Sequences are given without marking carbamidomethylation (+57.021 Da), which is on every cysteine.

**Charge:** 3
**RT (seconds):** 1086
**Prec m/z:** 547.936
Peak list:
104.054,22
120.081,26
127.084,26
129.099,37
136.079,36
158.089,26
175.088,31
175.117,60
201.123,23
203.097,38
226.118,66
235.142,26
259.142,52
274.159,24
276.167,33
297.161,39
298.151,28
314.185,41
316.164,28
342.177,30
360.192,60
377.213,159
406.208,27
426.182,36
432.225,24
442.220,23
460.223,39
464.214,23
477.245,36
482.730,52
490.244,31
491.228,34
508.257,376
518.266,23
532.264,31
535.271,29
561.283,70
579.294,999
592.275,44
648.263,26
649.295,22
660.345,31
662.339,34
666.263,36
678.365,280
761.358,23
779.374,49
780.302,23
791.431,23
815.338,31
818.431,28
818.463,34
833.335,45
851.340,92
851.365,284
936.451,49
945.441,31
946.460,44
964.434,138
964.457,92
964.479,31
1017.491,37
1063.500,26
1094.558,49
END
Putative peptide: ANKYDGSDLVAMTTR - 0.99
Modified residues: none | Monoisotopic mass: 1640.7828 Da | Bonds covered: 11 of 14 | Order not fixed by the main ion series: A1-K3, S7-D8
Marked peaks:
- M immonium, 104.054
- y1, 175.117
- y2-NH3, 259.142
- y2, 276.167
- b3-NH3, 297.161
- b3, 314.185
- y3-NH3, 360.192
- y3, 377.213
- int(NKY), 406.208
- b8++, 426.182
- b4-NH3, 460.223
- int(KYDG), 464.214
- b4, 477.245
- b9++, 482.730
- y4-H2O, 490.244
- y4-NH3, 491.228
- y4, 508.257
- b10++, 532.264
- y5-H2O, 561.283
- y5, 579.294
- b5, 592.275
- b6, 649.295
- y6-H2O, 660.345
- y6, 678.365
- y7, 791.431
- b8-H2O, 833.335
- b8, 851.365
- a9, 936.451
- b9, 964.434
- b10, 1063.500

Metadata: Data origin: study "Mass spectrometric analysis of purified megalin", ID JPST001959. Taxonomy: Rattus rattus. Recorded for this sample: extract: purified megalin with co-purified proteins. Protein cleavage by trypsin. Acquisition instrument: TripleTOF 5600.